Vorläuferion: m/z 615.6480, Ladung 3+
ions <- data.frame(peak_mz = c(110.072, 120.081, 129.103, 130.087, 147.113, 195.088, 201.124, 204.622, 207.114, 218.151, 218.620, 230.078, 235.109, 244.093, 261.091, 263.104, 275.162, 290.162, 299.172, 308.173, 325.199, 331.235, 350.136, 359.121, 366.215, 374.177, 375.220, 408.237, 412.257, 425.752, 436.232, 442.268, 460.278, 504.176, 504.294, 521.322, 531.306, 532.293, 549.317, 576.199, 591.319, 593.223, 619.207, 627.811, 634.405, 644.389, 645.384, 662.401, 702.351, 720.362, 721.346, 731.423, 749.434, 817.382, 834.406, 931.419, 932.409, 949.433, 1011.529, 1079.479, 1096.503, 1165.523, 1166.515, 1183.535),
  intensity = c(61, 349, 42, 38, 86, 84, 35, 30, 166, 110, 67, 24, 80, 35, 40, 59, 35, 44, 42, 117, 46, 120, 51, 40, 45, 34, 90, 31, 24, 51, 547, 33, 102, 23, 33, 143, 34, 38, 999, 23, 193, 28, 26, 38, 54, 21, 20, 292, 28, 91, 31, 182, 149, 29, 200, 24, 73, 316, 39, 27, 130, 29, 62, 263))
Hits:
#1 HGIQLLSFDNEMELAK [0.99]
Mods: none; Calculated monoisotopic mass: 1843.9138 Da; Precursor mass error: +4.5 ppm; Matched intensity: 96%; Backbone bonds with an ion: 14 of 15; Protein match: Antizyme inhibitor 2 (AZIN2, Q96A70); Protein positions: 127-142; Protein's organism: Homo sapiens
Peak annotations:
549.317 → b5
436.232 → b4
120.081 → imm(F)
949.433 → y8
662.401 → b6
1183.535 → y10
834.406 → y7
591.319 → y5
731.423 → b7-H2O
207.114 → internal-SF-CO
749.434 → b7
521.322 → a5
1096.503 → y9
331.235 → y3
308.173 → b3
218.151 → y2
460.278 → y4
720.362 → y6
375.220 → b7^2
147.113 → y1
195.088 → b2
235.109 → internal-SF
932.409 → y8-NH3
218.620 → b4^2
1166.515 → y10-NH3
110.072 → imm(H)
263.104 → internal-FD
634.405 → a6
350.136 → internal-SFD
366.215 → b7-H2O^2
290.162 → b3-H2O
129.103 → y1-H2O
299.172 → internal-GIQ
261.091 → internal-EM
359.121 → internal-DNE
1011.529 → b9
532.293 → b5-NH3
130.087 → y1-NH3
627.811 → b11^2
275.162 → b5^2
244.093 → internal-NE
201.124 → y2-NH3
374.177 → internal-MEL
531.306 → b5-H2O
442.268 → y4-H2O
408.237 → a4
817.382 → y7-NH3
1165.523 → y10-H2O
702.351 → y6-H2O
1079.479 → y9-NH3
931.419 → y8-H2O
230.078 → internal-DN
412.257 → internal-GIQL
504.176 → internal-NEME
644.389 → b6-H2O

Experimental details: Sample species: Homo sapiens. The digest was prepared with trypsin. How were the ions fragmented? By HCD.